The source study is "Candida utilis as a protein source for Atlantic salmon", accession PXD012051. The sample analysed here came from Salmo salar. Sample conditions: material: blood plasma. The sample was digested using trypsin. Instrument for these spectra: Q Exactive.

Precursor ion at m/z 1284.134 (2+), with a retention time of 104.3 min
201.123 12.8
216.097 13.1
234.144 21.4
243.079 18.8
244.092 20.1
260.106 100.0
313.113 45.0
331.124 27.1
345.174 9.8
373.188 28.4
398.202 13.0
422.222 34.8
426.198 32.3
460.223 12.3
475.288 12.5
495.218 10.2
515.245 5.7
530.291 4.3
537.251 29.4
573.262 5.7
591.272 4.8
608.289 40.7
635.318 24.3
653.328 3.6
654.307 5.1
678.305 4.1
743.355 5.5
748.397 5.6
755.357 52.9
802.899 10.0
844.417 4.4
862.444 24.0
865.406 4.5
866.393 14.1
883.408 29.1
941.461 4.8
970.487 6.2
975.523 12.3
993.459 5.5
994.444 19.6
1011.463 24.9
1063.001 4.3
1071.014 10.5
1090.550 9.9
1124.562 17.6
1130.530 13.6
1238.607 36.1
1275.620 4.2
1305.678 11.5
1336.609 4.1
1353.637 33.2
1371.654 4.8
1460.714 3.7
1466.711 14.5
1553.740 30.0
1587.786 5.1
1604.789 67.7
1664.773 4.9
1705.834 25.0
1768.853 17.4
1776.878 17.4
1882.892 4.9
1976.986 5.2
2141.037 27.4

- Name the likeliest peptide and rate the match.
  DQSLFSLATPSDSKDINLC(cam)LQSK
P(correct): 99%

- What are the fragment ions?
  234.144 is y_2, 475.288 is y_4, 635.318 is y_5, 748.397 is y_6, 975.523 is y_8, 1090.550 is y_9, 1305.678 is y_11, 1604.789 is y_14, 802.899 is y_14++, 1776.878 is y_16, 1976.986 is y_18, 244.092 is b_2, 331.124 is b_3, 591.272 is b_5, 678.305 is b_6, 1705.834 is b_16, 345.174 is y_3-NH3, 1587.786 is y_14-NH3, 313.113 is b_3-H2O, 426.198 is b_4-H2O, 573.262 is b_5-H2O, 844.417 is b_8-H2O, 1130.530 is b_11-NH3, 216.097 is a_2, 1275.620 is prec-NH3++, 515.245 is int PSDSK

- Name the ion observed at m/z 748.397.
  m/z 748.397 corresponds to y_6, i.e. the last 6 residues (LCLQSK), charge 1+.

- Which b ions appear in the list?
  b2, b3, b5, b6 and b16.

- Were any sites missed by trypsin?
  1 missed: after K14.

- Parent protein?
  Pentraxin family member (CRP, B5X672), residues 70 to 92.